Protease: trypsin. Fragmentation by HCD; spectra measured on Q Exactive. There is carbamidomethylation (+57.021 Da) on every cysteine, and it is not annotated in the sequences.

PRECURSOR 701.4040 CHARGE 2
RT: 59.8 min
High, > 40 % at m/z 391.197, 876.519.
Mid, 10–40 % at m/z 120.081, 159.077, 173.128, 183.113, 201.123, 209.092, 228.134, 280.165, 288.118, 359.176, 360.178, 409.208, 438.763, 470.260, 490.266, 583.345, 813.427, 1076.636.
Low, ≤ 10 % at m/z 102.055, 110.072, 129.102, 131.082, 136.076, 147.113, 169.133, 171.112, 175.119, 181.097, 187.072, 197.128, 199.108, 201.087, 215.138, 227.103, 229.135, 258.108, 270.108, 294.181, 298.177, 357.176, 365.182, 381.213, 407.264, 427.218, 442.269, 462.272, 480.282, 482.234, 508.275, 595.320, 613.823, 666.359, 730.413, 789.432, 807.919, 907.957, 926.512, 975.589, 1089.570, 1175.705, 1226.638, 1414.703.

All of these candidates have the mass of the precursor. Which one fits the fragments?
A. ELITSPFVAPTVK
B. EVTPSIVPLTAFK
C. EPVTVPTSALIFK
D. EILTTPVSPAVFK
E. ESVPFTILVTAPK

C fits best. Matched fragment ions of the b and y series: 1 for A, 4 for B, 10 for C, 2 for D and 1 for E.

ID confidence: 0.99
Identified fragments:
102.055	a1
120.081	imm. F
129.102	y1-H2O
147.113	y1
199.108	a2
209.092	b2-H2O
227.103	b2
294.181	y2
298.177	a3
357.176	internal PTSA
407.264	y3
409.208	b4-H2O
427.218	b4
438.763	y8^2+
470.260	internal PTSAL
508.275	b5-H2O
583.345	internal PTSALI
876.519	y8
975.589	y9
1076.636	y10
1175.705	y11